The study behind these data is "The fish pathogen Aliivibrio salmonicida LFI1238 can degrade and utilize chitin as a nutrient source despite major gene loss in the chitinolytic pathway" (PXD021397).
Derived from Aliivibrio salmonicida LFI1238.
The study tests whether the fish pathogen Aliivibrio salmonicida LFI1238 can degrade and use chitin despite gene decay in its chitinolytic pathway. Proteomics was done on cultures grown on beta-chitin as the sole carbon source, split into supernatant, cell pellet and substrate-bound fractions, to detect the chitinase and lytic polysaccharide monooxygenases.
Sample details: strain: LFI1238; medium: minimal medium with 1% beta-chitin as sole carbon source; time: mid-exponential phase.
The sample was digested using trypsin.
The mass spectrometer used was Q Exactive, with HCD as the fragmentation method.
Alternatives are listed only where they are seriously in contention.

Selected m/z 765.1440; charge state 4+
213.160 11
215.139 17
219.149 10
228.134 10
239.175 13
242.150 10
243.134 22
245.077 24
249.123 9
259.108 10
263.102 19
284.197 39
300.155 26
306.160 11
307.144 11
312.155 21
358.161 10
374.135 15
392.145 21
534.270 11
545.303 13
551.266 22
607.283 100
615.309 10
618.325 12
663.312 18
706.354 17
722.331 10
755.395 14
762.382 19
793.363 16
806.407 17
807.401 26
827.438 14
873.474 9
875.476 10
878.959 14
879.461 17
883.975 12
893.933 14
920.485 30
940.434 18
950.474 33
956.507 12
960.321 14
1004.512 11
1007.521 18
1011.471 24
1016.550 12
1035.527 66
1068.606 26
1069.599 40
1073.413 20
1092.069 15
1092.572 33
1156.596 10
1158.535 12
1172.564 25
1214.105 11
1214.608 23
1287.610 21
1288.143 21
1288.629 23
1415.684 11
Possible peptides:
#1 AIVAEFDELGLLEEIKDHDLTVPYGDR | 0.99
Molecular formula: C137H213N33O46
Theoretical neutral mass: 3056.5342 Da
Error: +4.1 ppm
From protein: Valine--tRNA ligase (valS, B6EMT0)
Position in protein: 343-369
Protein's organism: Aliivibrio salmonicida
Neutral mass: 3056.547 Da
What each peak is:
284.197 b3
300.155 int(VAE)
358.161 int(DEL)
374.135 int(EFD-H2O)
392.145 int(EFD)
607.283 y5
706.354 y6
807.401 y7
893.933 y15++
920.485 y8
950.474 y16++
1092.069 y19++
1092.572 y19++ isotope
1156.596 y20++
1172.564 y10
1214.105 y21++
1214.608 y21++ isotope
1287.610 y11
1415.684 y12